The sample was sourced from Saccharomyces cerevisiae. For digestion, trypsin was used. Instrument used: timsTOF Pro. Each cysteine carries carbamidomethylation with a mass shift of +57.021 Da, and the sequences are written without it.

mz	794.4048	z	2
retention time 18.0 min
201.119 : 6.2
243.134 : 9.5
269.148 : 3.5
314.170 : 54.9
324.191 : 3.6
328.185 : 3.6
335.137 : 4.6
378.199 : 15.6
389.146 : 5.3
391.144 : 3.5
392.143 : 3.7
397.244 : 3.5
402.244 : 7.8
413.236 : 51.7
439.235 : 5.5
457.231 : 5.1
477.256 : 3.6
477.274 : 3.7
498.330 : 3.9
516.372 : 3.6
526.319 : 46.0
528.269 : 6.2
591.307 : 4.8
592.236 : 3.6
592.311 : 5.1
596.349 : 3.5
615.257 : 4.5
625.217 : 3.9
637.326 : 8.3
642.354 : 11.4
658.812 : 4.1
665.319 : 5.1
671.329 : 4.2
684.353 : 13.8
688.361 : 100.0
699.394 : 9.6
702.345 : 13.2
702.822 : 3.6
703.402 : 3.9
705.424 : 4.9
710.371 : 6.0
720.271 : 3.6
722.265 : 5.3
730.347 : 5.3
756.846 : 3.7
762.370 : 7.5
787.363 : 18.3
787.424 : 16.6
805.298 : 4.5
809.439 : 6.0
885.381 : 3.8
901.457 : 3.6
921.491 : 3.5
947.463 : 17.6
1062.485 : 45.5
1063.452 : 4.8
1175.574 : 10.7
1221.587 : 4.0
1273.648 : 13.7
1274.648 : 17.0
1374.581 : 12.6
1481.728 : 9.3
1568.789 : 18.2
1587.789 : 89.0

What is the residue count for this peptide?
The peptide has 15 residues.

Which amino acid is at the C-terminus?
Lysine (K)

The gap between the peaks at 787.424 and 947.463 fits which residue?
The gap comes to 160.039. The residue that fits is cysteine (C) with carbamidomethylation, residue mass 160.031.

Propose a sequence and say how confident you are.
ALEVLDCVPNVSGSK
Conf.: confident, 99%

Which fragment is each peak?
y4 378.199; y5 477.274; y6 591.307; y7 688.361; y8 787.424; y9 947.463; y10 1062.485; y11 1175.574; y12 1274.648; y13 2+ 702.345; b3 314.170; b4 413.236; b5 526.319; y7-NH3 671.329; a5 498.330; internal LE 243.134; internal VLD 328.185; internal LDC 389.146; internal EVLD 457.231

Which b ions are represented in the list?
b3, b4 and b5.

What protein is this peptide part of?
Cell morphogenesis protein PAG1 (TAO3, P40468), residues 2141 to 2155.

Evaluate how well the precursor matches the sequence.
Calc. m/z 794.4060, error -1.5 ppm.